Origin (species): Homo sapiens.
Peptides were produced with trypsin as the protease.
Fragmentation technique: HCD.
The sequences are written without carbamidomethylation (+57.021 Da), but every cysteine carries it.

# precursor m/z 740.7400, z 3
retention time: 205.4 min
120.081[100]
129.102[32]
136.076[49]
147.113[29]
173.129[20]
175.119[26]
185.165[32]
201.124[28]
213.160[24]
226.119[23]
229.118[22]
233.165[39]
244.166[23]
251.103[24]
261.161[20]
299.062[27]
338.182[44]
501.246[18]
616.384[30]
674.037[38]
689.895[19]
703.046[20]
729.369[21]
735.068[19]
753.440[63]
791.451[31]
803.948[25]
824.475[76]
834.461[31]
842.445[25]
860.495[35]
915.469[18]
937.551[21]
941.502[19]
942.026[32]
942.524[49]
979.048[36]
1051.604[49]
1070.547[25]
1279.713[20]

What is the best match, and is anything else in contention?
LSHYLDIVEVNIAHQISLR (prob. 99%)

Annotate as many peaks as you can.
{"imm Y": 136.076, "a2": 173.129, "y1": 175.119, "int. IV-CO": 185.165, "b2": 201.124, "int. IV": 213.160, "int. LD": 229.118, "b3": 338.182, "b4": 501.246, "y5": 616.384, "y17(3+)": 674.037, "y12(2+)": 689.895, "y18(3+)": 703.046, "b6": 729.369, "precursor-NH3(3+)": 735.068, "y6": 753.440, "y14(2+)": 803.948, "y7": 824.475, "b7": 842.445, "y15(2+)": 860.495, "y8": 937.551, "b8": 941.502, "y16(2+)": 942.026, "y16(2+) iso1": 942.524, "y9": 1051.604, "b9": 1070.547, "y11": 1279.713}